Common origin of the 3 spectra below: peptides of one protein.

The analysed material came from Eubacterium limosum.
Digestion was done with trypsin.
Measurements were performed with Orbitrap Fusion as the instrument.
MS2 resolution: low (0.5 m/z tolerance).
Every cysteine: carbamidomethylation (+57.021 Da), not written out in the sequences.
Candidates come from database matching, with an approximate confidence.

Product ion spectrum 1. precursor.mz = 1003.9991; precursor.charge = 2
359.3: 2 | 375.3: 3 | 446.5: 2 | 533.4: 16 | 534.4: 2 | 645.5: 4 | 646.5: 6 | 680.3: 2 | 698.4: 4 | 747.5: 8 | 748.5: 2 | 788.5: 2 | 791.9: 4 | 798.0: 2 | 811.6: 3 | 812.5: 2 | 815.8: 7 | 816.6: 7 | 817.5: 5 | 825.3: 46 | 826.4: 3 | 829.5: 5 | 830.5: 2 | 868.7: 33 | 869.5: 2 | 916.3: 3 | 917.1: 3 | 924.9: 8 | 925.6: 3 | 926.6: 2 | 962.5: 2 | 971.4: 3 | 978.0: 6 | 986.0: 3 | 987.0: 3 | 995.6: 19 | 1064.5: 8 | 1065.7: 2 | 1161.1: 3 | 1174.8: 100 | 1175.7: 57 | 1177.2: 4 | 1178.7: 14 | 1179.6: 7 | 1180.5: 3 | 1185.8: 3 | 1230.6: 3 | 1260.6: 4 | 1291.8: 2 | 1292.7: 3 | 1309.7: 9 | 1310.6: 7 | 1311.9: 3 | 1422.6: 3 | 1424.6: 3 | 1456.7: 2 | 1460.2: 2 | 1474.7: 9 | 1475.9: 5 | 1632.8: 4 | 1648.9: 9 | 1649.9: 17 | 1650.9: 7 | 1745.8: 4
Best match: SALSPELMNSTETISALDK - 99%
Assigned peaks:
- y15^2+, 825.3
- y16^2+, 868.7
- y5, 533.4
- y11, 1178.7
- y12, 1309.7
- b14, 1474.7
- y15, 1648.9
- y10, 1064.5
- y7, 747.5
- y11 iso1, 1179.6
- y12 iso1, 1310.6
- y6, 646.5
- b14 iso1, 1475.9
- b8, 829.5
- b16, 1632.8
- b12, 1260.6
- b17, 1745.8
- b7, 698.4
- y3, 375.3
- b8-H2O, 811.6
- y12-NH3, 1292.7
- y5 iso1, 534.4
- y7 iso1, 748.5
- b4, 359.3
- y12-H2O, 1291.8
- b14-H2O, 1456.7
- b8 iso1, 830.5

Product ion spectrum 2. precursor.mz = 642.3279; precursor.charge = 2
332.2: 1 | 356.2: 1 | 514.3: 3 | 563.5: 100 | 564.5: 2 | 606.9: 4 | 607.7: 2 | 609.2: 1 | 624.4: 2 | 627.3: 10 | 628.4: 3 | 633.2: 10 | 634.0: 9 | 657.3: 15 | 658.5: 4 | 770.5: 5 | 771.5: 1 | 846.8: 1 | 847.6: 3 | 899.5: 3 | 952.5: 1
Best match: ASPEELPDLNAK - 99%
Assigned peaks:
- y10^2+, 563.5
- y6, 657.3
- b6, 627.3
- prec-H2O^2+, 633.2
- y7, 770.5
- y11^2+, 606.9
- y6 iso1, 658.5
- b6 iso1, 628.4
- y8, 899.5
- b5, 514.3
- y7 iso1, 771.5
- b9, 952.5

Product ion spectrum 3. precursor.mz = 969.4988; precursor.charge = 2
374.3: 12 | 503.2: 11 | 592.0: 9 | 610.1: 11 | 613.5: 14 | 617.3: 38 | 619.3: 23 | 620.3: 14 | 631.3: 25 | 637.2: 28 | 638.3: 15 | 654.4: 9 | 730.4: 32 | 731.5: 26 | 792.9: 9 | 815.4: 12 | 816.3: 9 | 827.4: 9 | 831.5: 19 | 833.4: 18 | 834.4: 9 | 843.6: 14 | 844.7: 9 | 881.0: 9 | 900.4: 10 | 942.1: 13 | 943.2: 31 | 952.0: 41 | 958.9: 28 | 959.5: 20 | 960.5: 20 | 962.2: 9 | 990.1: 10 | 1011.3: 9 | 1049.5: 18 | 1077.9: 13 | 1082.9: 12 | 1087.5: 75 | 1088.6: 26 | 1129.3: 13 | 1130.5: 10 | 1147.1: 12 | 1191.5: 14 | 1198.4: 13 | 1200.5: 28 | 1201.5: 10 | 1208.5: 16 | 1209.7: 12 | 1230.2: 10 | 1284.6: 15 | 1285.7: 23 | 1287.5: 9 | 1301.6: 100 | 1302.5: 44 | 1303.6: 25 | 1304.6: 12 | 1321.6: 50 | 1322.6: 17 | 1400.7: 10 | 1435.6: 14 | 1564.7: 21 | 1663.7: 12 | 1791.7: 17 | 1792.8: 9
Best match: EFFNVTLDEIINEVQK - 99%
Assigned peaks:
- y11, 1301.6
- y9, 1087.5
- b11, 1321.6
- y11 iso1, 1302.5
- y5, 617.3
- y6, 730.4
- y10, 1200.5
- b5, 637.2
- y9 iso1, 1088.6
- b13, 1564.7
- prec-H2O^2+, 960.5
- y14^2+, 831.5
- b7-H2O, 833.4
- b15, 1791.7
- b11 iso1, 1322.6
- b10, 1208.5
- b5 iso1, 638.3
- y11-NH3, 1284.6
- b10-NH3, 1191.5
- b12, 1435.6
- b14, 1663.7
- y3, 374.3
- y4, 503.2
- y10 iso1, 1201.5
- y12, 1400.7
- b15 iso1, 1792.8

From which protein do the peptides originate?
Bacteriophage T5 Orf172 DNA-binding domain-containing protein (B2M23_11170, A0AAC9QV25).

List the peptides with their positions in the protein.
SALSPELMNSTETISALDK (54-72), ASPEELPDLNAK (295-306), EFFNVTLDEIINEVQK (411-426).

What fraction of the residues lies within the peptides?
Residue count: 47 covered of 457 total (10%).